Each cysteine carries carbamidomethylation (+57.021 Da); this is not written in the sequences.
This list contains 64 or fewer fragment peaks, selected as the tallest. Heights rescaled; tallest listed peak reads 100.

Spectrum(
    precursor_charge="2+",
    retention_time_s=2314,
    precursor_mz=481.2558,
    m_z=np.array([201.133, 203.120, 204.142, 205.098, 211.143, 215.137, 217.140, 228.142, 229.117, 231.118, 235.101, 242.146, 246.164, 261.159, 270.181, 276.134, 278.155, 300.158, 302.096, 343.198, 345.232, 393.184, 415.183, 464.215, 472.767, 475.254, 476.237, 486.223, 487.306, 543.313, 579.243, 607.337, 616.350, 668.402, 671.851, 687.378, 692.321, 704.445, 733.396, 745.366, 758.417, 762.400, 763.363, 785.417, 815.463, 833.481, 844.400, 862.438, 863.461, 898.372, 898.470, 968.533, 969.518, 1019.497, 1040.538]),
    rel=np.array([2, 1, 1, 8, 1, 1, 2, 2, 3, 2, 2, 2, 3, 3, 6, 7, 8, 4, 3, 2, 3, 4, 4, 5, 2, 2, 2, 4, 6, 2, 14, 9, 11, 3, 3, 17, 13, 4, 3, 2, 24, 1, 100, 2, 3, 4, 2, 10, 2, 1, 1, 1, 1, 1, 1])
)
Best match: VVALDADMK
Posterior probability: 99%
Modifications: none; Share of listed intensity explained: 53%; Cleavages seen: 7 of 8
Peaks accounted for:
ion	m/z
y2	278.16
y3	393.18
y4	464.22
y5	579.24
y6	692.32
y7	763.36
y8	862.44
b3	270.18
y7-H2O	745.37
LD internal	229.12
DAD internal	302.10
LDAD internal	415.18

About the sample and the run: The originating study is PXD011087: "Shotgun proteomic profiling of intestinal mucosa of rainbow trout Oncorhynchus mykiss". Species sampled: Oncorhynchus mykiss. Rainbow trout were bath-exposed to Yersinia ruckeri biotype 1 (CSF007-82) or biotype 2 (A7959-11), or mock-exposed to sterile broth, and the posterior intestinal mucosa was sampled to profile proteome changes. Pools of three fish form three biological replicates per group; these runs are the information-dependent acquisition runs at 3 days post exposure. The sample: material: posterior intestinal mucosa; treatment: Yersinia ruckeri biotype 2 (A7959-11) bath exposure; time: 3 days post exposure; extract: FASP tryptic digest. The protease used was trypsin. The instrument in this experiment was TripleTOF 5600.